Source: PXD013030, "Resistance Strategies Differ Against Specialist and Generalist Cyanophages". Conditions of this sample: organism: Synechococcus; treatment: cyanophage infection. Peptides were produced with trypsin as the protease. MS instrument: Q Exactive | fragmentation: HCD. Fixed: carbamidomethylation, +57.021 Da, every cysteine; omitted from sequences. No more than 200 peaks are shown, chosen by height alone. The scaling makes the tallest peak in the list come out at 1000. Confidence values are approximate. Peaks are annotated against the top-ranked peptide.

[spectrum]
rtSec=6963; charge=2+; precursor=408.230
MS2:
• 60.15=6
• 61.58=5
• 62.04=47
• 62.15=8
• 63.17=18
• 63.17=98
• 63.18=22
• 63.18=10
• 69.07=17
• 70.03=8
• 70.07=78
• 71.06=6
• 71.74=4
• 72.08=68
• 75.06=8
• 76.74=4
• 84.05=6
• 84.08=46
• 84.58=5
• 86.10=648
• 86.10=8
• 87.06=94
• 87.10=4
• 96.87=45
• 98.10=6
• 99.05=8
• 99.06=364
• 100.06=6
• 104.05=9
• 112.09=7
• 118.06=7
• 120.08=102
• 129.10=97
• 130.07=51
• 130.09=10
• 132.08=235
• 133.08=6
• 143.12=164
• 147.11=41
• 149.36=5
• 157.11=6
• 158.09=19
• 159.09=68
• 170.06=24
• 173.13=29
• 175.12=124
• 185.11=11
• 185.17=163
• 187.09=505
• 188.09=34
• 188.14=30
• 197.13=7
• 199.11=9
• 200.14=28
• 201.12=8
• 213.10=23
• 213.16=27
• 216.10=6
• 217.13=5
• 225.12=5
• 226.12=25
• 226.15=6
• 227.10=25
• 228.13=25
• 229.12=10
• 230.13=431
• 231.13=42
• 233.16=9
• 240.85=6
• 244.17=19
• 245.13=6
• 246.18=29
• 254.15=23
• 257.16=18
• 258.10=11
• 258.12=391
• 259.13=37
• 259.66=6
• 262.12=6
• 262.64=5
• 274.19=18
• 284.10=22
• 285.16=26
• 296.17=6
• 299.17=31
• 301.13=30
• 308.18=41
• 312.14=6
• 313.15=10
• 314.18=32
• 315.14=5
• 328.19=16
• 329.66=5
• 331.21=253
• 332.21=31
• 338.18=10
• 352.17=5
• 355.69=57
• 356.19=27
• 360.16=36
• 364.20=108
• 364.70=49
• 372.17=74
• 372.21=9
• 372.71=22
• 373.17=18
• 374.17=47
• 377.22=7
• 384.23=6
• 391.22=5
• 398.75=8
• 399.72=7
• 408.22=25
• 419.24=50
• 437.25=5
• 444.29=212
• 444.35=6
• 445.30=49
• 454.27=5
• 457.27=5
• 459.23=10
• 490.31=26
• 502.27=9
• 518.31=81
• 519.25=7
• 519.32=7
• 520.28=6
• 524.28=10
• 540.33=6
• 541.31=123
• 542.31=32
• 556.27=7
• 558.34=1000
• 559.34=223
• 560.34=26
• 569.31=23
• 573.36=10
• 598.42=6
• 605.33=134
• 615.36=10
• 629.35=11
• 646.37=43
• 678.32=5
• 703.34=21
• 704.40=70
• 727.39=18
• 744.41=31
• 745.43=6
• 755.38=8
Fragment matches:
  72.08 imm V
  86.10 imm L/I
  87.06 imm N
  87.10 imm L/I 13C
  112.09 imm R-NH3
  157.11 y1-H2O
  158.09 y1-NH3
  159.09 imm W
  175.12 y1
  200.14 int(NL-CO)
  228.13 int(NL)
  230.13 a2
  231.13 a2 13C
  257.16 y2-NH3
  258.12 b2
  259.13 b2 13C
  274.19 y2
  285.16 int(NLG)
  301.13 int(WN)
  314.18 y3-NH3
  331.21 y3
  332.21 y3 13C
  364.20 y6-NH3 2+
  364.70 y6-NH3 2+ 13C
  372.17 b3
  372.71 y6 2+
  373.17 b3 13C
  384.23 int(NLGV)
  399.72 prec-NH3 2+
  444.29 y4
  445.30 y4 13C
  541.31 y5-NH3
  542.31 y5-NH3 13C
  558.34 y5
  559.34 y5 13C
  560.34 y5 13C2
  727.39 y6-NH3
  744.41 y6
ID: AWNLGVR
Confidence in the match: secure, 99%
Mods: none; Share of listed intensity explained: 55%; Cleavages seen: 6 of 6; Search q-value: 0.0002; Neutral mass: 814.445 Da; Order taken from the database: none